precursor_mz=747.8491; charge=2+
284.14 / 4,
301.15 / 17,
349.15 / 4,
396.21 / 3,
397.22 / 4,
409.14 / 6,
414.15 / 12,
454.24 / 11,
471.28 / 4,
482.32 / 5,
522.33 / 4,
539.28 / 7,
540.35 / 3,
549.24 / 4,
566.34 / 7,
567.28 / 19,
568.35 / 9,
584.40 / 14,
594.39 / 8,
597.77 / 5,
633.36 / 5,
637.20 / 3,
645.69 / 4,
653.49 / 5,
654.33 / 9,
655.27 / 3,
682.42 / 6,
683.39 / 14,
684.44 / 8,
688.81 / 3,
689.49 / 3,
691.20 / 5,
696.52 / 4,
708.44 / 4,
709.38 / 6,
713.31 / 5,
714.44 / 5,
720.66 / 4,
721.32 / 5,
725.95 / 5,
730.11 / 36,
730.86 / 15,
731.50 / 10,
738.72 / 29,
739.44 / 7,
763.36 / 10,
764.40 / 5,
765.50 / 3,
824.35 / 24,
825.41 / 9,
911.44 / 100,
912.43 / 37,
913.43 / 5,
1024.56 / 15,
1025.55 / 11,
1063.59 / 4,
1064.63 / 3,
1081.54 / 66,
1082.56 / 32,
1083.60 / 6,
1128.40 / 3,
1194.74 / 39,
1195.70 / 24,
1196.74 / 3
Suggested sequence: NGELGLSDDSSATTK (high, 99%)
Elemental formula: C59H99N17O28
Mass error: -0.6 ppm
Explained intensity: 70%
Source protein: Uncharacterized protein (SAMN02745229_03759, A0A1M6EN11)
Location: 816-830
Order taken from the database: N1-E3, S10-A12, T13-K15
Marked peaks:
284.14 → b3-NH3
301.15 → b3
349.15 → y3
396.21 → b4-H2O
397.22 → b4-NH3
414.15 → b4
454.24 → b5-NH3
471.28 → b5
566.34 → b6-H2O
567.28 → b6-NH3
568.35 → b6-NH3 isotope
584.40 → b6
594.39 → y6
654.33 → b7-NH3
655.27 → b7-NH3 isotope
709.38 → y7
738.72 → precursor-H2O++
824.35 → y8
825.41 → y8 isotope
911.44 → y9
912.43 → y9 isotope
1024.56 → y10
1025.55 → y10 isotope
1063.59 → y11-H2O
1064.63 → y11-H2O isotope
1081.54 → y11
1082.56 → y11 isotope
1194.74 → y12
1195.70 → y12 isotope

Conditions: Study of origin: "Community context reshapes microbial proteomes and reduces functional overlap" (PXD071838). The enzyme used for digestion was trypsin. Spectra were acquired by CID fragmentation. MS2 resolution: low (0.5 m/z tolerance).